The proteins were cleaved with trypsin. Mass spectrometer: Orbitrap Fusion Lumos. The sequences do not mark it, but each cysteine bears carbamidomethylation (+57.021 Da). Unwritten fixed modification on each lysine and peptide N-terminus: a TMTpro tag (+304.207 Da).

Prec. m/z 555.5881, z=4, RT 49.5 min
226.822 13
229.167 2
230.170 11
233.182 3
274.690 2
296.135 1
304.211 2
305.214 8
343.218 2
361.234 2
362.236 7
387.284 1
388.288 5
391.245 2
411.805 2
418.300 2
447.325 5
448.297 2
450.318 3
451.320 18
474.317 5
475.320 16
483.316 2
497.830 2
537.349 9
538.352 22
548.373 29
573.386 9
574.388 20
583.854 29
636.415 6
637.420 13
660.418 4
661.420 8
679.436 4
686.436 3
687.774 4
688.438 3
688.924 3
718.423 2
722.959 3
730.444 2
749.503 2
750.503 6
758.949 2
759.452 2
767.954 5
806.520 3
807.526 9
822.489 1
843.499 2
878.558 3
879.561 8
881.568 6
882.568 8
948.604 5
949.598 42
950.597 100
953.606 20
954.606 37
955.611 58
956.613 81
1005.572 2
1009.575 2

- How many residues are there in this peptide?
  13 residues.

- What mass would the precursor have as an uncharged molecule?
  Evaluating 4 × (m/z − 1.00728) gives 2218.323 Da.

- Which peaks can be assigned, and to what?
  y(1)	451.32
y(2)	548.37
y(2) 2+	274.69
y(3) 2+	343.22
y(5)	843.50
b(1)	362.24
b(3) 2+	448.30
b(4) 2+	497.83
b(6) 2+	583.85
b(8) 2+	688.92
b(10) 2+	767.95
b(3)-NH3	878.56
b(9)-H2O 2+	730.44
b(10)-H2O 2+	758.95
intact tag	305.21
b(10)-H2O 2+ 13C	759.45

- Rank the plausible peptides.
  GKTVGDPLTGHPK
Estimated probability: 0.99
Other candidates: none found

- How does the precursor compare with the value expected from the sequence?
  The error is -1.0 ppm, given a calculated m/z of 555.5887.

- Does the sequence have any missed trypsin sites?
  1, on the C-terminal side of K2.

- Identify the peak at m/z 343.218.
  m/z 343.218 is labelled y(3) 2+, which refers to the last 3 residues (HPK), charge 2+.

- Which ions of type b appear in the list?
  b1, b3, b4, b6, b8 and b10.